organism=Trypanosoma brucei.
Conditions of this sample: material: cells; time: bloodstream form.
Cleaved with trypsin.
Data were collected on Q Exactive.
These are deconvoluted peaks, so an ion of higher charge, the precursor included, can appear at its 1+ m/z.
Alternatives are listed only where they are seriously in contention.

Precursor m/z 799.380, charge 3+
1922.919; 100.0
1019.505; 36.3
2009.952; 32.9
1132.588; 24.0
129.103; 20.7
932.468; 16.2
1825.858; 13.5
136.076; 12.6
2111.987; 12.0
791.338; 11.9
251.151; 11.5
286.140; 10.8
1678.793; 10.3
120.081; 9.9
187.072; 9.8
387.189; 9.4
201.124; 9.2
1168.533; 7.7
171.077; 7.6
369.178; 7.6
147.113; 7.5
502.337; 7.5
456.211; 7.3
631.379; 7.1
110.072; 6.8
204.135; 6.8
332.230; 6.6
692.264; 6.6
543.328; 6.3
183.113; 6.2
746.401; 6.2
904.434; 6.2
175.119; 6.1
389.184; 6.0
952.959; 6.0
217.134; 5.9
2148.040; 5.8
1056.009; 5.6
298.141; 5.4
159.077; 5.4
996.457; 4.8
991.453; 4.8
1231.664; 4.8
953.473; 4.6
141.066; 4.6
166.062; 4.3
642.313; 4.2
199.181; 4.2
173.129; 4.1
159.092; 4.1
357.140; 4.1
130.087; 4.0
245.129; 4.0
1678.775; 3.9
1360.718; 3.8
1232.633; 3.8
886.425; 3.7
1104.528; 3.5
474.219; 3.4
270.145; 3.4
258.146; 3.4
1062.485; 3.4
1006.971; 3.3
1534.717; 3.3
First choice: ADVTSPFGSC(+71.04)EVISGEDEGLKGK - fair
Neutral mass: 2395.118 Da
Fragment ions:
1922.919; 100.0 y18
1019.505; 36.3 y10
2009.952; 32.9 y19
1132.588; 24.0 y11
129.103; 20.7 y1-H2O
932.468; 16.2 y9
1825.858; 13.5 y17
136.076; 12.6 ?
2111.987; 12.0 ?
791.338; 11.9 ?
251.151; 11.5 ?
286.140; 10.8 b3
1678.793; 10.3 y16
120.081; 9.9 immonium F
187.072; 9.8 b2
387.189; 9.4 b4
201.124; 9.2 int. VT
1168.533; 7.7 ?
171.077; 7.6 ?
369.178; 7.6 b4-H2O
147.113; 7.5 y1
502.337; 7.5 y5
456.211; 7.3 b5-H2O
631.379; 7.1 y6
110.072; 6.8 ?
204.135; 6.8 y2
332.230; 6.6 y3
692.264; 6.6 ?
543.328; 6.3 ?
183.113; 6.2 int. VT-H2O
746.401; 6.2 y7
904.434; 6.2 y17-H2O 2+
175.119; 6.1 ?
389.184; 6.0 int. SPFG
952.959; 6.0 y18-H2O 2+
217.134; 5.9 int. PF-CO
2148.040; 5.8 ?
1056.009; 5.6 y20 2+
298.141; 5.4 ?
159.077; 5.4 a2
996.457; 4.8 ?
991.453; 4.8 ?
1231.664; 4.8 y12
953.473; 4.6 ?
141.066; 4.6 ?
166.062; 4.3 ?
642.313; 4.2 ?
199.181; 4.2 ?
173.129; 4.1 int. VT-CO
159.092; 4.1 ?
357.140; 4.1 ?
130.087; 4.0 y1-NH3
245.129; 4.0 int. PF
1678.775; 3.9 ?
1360.718; 3.8 ?
1232.633; 3.8 ?
886.425; 3.7 ?
1104.528; 3.5 ?
474.219; 3.4 b5
270.145; 3.4 ?
258.146; 3.4 a3
1062.485; 3.4 ?
1006.971; 3.3 ?
1534.717; 3.3 ?